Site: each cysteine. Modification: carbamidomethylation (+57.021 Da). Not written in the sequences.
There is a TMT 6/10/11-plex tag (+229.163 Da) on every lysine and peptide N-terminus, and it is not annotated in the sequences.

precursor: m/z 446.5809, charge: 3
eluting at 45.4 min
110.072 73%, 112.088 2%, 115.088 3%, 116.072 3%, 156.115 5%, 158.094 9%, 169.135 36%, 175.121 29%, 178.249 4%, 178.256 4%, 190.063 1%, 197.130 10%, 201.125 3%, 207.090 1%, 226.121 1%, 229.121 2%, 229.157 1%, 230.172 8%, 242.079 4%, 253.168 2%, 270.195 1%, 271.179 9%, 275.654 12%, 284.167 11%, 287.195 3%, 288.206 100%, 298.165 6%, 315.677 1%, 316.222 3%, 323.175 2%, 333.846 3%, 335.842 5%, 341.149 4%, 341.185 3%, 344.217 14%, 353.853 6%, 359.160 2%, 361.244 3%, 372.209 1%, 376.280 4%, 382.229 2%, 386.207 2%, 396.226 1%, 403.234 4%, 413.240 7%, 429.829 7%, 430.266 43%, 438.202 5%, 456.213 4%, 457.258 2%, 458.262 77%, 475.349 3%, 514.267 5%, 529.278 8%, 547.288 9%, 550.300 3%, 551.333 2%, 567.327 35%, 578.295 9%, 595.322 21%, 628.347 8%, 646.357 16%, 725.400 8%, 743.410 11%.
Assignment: no reliable match
Measured neutral mass: 1336.721 Da

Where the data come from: Derived from Desulfitobacterium hafniense DCB-2. Sample details: strain: DCB-2; material: cells; extract: OFF-Gel peptide fraction; fraction: 09. Digestion of the proteins employed trypsin. Tandem mass spectra were obtained on Orbitrap Fusion Lumos by means of HCD fragmentation.